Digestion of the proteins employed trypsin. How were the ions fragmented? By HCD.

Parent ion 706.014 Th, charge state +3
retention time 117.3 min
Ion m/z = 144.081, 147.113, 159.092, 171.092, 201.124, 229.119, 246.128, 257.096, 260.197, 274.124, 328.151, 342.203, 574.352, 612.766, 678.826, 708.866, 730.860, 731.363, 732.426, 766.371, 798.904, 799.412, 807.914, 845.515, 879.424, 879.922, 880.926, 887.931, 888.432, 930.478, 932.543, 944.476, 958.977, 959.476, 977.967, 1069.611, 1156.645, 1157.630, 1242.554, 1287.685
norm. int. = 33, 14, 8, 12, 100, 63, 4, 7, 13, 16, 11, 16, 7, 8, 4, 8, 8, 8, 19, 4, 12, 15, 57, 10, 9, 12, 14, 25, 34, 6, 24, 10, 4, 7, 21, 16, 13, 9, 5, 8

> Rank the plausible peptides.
{"DIIC(cam)PTEMSHSISASNLLK": 0.90}

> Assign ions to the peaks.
{"a2+": 201.124, "b2+": 229.119, "y15++": 807.914, "y16++ M+1": 888.432, "y16++": 887.931, "y9+": 932.543, "y7+": 732.426, "b3+": 342.203, "y10+": 1069.611, "internal IC(cam)": 274.124, "y15-NH3++": 799.412, "y1+": 147.113, "y11+": 1156.645, "y2+": 260.197, "y16-NH3++ M+1": 879.922, "y15-H2O++": 798.904, "internal PTE": 328.151, "y17++": 944.476, "y8+": 845.515, "y16-NH3++": 879.424, "y12+": 1287.685, "y13++": 708.866, "y5+": 574.352, "internal IC(cam)-CO": 246.128}